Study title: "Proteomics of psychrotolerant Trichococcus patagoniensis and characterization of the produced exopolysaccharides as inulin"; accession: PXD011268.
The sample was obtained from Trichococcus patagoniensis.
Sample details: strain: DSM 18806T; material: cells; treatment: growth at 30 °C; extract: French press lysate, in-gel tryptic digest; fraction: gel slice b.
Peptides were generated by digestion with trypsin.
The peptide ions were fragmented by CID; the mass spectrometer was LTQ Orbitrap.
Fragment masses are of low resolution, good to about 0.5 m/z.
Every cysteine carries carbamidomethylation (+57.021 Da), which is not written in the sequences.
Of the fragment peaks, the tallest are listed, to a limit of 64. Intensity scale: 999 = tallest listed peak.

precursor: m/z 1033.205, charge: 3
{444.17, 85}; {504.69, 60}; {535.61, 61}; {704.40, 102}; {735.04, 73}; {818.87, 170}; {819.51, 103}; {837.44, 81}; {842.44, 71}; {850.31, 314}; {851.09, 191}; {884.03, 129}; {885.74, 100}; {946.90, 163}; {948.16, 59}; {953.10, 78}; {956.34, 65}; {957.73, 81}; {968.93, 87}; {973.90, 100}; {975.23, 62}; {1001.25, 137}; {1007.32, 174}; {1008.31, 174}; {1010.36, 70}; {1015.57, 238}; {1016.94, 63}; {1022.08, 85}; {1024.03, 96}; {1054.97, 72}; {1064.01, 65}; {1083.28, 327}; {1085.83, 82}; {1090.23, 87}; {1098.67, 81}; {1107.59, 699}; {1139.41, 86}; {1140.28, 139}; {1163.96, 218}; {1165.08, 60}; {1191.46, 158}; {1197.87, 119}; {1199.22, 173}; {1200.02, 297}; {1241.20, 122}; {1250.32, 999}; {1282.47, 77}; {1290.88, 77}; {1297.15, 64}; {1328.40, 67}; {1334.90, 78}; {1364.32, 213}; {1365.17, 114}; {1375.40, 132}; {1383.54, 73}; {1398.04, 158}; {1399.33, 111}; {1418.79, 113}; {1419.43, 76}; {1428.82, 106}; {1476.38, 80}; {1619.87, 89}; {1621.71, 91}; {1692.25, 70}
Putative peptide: ELQEVTAISLNEAPTNKEVVLDEATAANK
Assignment confidence: high, 99%
Could also be: nothing close
Chemical formula: C132H221N35O50 | Calculated mass: 3096.5827 Da | Share of listed intensity explained: 47% | Bonds covered: 12 of 28 | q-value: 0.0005 | From protein: Putative spermidine/putrescine transport system substrate-binding protein (C8U37_11317, A0A2T5IIH0) | Protein positions: 295-323 | Measured neutral mass: 3096.593 Da
Peak labels:
y(7)	704.40
y(8)	819.51
y(16) 2+	850.31
y(19) 2+	1007.32
y(20)-H2O 2+	1054.97
y(20) 2+	1064.01
b(20) 2+	1083.28
y(21)-H2O 2+	1098.67
y(21) 2+	1107.59
b(21) 2+	1140.28
y(22) 2+	1163.96
b(22) 2+	1197.87
y(23) 2+	1200.02
y(24)-H2O 2+	1241.20
y(24) 2+	1250.32
y(25)-H2O 2+	1290.88
y(26) 2+	1364.32
b(26) 2+	1383.54